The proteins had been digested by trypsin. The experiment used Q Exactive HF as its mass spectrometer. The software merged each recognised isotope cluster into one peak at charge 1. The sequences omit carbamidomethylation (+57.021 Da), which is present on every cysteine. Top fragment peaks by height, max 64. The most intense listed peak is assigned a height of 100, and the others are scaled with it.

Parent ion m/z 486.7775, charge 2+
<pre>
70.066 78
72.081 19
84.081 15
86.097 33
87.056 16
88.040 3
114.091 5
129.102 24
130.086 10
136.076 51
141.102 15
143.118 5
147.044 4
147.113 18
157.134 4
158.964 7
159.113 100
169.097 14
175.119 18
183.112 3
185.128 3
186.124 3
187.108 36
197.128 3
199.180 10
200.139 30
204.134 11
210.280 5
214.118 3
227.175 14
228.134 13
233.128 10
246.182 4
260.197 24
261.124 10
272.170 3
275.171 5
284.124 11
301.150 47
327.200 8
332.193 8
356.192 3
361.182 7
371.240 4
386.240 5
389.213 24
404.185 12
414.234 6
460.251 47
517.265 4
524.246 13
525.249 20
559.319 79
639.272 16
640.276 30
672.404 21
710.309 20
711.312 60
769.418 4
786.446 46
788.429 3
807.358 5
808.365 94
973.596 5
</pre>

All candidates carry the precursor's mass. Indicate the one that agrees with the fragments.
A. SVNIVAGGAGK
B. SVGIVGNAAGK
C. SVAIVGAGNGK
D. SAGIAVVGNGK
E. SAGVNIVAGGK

Choice A (SVNIVAGGAGK).

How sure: 99%
Peak identities: 72.081 -> imm. V | 84.081 -> imm. K-17 | 86.097 -> imm. L/I | 87.056 -> imm. N | 129.102 -> y1-18 | 130.086 -> y1-17 | 147.113 -> y1 | 159.113 -> a2 | 169.097 -> b2-18 | 186.124 -> y2-18 | 187.108 -> b2 | 200.139 -> internal-NI-28 | 204.134 -> y2 | 214.118 -> internal-VN | 228.134 -> internal-NI | 275.171 -> y3 | 284.124 -> b3-17 | 301.150 -> b3 | 327.200 -> internal-VNI | 332.193 -> y4 | 386.240 -> a4 | 389.213 -> y5 | 414.234 -> b4 | 460.251 -> y6 | 559.319 -> y7 | 672.404 -> y8 | 769.418 -> b9 | 786.446 -> y9